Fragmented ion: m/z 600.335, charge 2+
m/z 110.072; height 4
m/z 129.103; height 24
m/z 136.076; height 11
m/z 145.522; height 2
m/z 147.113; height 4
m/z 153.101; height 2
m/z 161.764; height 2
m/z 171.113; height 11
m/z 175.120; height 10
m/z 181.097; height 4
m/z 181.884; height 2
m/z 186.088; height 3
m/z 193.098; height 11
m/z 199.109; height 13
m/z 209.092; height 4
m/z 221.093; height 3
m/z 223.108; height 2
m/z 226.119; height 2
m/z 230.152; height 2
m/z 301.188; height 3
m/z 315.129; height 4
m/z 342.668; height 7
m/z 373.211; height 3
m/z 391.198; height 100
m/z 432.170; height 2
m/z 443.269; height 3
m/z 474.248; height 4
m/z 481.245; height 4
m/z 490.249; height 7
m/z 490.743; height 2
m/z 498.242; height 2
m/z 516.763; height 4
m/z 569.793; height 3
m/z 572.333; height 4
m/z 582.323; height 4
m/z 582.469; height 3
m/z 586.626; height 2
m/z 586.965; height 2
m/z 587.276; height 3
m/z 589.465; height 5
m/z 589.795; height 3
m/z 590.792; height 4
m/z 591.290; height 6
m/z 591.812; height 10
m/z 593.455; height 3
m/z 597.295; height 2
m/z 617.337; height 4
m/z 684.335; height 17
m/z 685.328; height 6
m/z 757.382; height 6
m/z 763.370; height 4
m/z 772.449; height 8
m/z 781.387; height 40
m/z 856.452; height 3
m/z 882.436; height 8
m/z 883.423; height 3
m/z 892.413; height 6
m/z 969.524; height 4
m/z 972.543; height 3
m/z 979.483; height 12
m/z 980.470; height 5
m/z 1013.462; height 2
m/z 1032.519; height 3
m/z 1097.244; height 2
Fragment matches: 175.120 y1; 474.248 y4; 772.449 y7; 443.269 y8^2; 186.088 b2; 315.129 b3; 591.812 p-NH3^2
Best match: ANELGLKPMAR (confidence 0.90)
Bond coverage: 5 of 10
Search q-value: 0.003
Order not fixed by the main ion series: A1-N2, G5-K7, P8-A10

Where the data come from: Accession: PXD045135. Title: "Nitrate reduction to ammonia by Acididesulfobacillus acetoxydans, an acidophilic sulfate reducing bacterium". In terms of species, the sample is from Acididesulfobacillus acetoxydans. The sample: strain: DSM 29876; material: cells; medium: anoxic basal medium with glycerol and yeast extract; time: mid-exponential phase; treatment: nitrate as electron acceptor (20 mM nitrate). Enzyme used for proteolysis: trypsin. Instrument: Orbitrap Exploris 480, HCD.